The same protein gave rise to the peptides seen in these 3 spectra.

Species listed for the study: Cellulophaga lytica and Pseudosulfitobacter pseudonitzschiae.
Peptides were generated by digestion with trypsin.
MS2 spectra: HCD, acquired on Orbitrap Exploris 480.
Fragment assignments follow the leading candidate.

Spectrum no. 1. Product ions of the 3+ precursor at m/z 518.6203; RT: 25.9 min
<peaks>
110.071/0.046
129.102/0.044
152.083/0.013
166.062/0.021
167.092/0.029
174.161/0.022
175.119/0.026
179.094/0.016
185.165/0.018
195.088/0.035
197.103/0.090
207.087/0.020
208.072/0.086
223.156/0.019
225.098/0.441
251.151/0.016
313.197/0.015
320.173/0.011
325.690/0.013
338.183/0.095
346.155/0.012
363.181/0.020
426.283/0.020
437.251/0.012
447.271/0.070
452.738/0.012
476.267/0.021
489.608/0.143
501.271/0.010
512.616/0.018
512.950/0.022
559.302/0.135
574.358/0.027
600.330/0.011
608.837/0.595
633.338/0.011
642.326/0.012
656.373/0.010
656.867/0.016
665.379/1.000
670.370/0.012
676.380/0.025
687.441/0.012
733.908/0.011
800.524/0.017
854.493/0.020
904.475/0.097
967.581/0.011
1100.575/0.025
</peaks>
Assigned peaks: 665.38 y12++, 608.84 y11++, 225.10 b2+, 489.61 y13+++, 559.30 y10++, 904.48 y8+, 338.18 b3+, 197.10 a2+, 110.07 H immonium, 175.12 y1+, 1100.58 y10-NH3+, 676.38 y6+, 512.95 parent-H2O+++ isotope, 476.27 y4+, 426.28 int(IVGR), 207.09 b2-H2O+, 363.18 y3+, 223.16 int(HI-CO), 512.62 parent-H2O+++, 251.15 int(HI), 656.87 y12-NH3++, 313.20 int(VGR), 325.69 b6++, 346.16 y3-NH3+, 452.74 y8++, 437.25 b4+, 320.17 b3-H2O+, 733.91 y13++, 656.37 y12-H2O++
First choice: SHIVGRPMSILMGR (confidence 0.99)

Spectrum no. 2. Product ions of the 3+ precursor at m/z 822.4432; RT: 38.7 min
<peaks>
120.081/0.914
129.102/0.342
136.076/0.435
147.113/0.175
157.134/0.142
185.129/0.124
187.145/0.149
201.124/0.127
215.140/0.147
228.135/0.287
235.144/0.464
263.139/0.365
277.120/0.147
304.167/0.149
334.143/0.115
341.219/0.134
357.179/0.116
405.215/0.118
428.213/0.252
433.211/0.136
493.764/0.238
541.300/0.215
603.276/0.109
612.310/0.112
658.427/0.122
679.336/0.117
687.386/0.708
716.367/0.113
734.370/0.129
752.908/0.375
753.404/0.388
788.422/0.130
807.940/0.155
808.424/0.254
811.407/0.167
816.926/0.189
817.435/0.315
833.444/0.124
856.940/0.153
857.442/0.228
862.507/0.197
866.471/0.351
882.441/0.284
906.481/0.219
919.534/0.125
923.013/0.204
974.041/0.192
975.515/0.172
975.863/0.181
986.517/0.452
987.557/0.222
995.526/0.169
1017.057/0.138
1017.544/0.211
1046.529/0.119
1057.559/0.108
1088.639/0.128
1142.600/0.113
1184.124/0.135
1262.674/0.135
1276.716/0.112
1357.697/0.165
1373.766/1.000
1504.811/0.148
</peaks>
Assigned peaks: 1373.77 y12+, 120.08 F immonium, 687.39 y12++, 753.40 y13++ isotope, 752.91 y13++, 866.47 y15++, 129.10 a2+, 228.14 int(VQ), 808.42 y14-NH3++, 923.01 y16++, 147.11 y1+, 807.94 y14-H2O++, 187.15 int(TL-CO), 304.17 b3+, 1504.81 y13+, 277.12 int(FE), 215.14 int(TL), 1017.06 y18++, 433.21 b4+, 341.22 int(LVQ), 734.37 b7+, 1088.64 y9+, 833.44 b8+, 658.43 y5+, 405.22 a4+, 334.14 int(GFE), 716.37 b7-H2O+, 1276.72 y11+, 603.28 b6-H2O+
First choice: VGFESTLVQMPSTTSEIELLRK (confidence 0.90)

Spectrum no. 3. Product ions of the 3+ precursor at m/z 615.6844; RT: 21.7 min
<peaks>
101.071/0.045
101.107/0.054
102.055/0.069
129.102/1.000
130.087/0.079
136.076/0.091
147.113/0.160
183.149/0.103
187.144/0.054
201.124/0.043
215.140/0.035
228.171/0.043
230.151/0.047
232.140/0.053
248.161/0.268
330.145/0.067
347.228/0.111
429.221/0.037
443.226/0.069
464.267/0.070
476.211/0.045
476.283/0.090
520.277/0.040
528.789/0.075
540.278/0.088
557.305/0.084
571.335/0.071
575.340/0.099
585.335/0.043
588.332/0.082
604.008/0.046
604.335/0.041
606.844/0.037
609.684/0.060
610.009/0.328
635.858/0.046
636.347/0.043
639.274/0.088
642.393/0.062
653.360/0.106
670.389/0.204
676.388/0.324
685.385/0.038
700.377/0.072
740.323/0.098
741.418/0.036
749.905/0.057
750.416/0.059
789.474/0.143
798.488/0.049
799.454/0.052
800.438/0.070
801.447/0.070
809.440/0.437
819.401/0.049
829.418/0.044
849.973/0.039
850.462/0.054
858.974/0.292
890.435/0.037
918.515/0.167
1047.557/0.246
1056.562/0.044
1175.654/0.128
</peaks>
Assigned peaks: 129.10 y1-H2O+, 809.44 y14++, 610.01 parent-NH3+++, 676.39 y6+, 858.97 y15++, 248.16 y2+, 1047.56 y9+, 670.39 b6+, 918.52 y8+, 147.11 y1+, 789.47 y7+, 1175.65 y10+, 347.23 y3+, 653.36 b6-NH3+, 575.34 y5+, 540.28 b5-NH3+, 557.31 b5+, 588.33 y10++, 130.09 y1-NH3+, 528.79 b9++, 800.44 y14-H2O++, 464.27 b8++, 443.23 int(SNQI), 102.06 E immonium, 642.39 a6+, 609.68 parent-H2O+++, 749.91 b13++, 187.14 int(IT-CO), 101.11 a1+, 850.46 y15-NH3++, 798.49 b7+, 230.15 y2-H2O+, 635.86 b11++, 101.07 Q immonium, 1056.56 b9+, 201.12 int(TV), 228.17 b2+, 585.34 b10++, 520.28 b9-NH3++, 849.97 b15++, 685.39 b12++, 215.14 int(IT)
First choice: KVSNQIKEEITVEVTK (confidence 0.99)

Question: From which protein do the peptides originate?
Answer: Bifunctional protein FolD (folD, F0RF32, Cellulophaga lytica).

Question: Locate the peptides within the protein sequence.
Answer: KVSNQIKEEITVEVTK (8-23), VGFESTLVQMPSTTSEIELLRK (59-80), SHIVGRPMSILMGR (166-179).

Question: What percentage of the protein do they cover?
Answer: The covered part amounts to 52 of 295 residues (18%).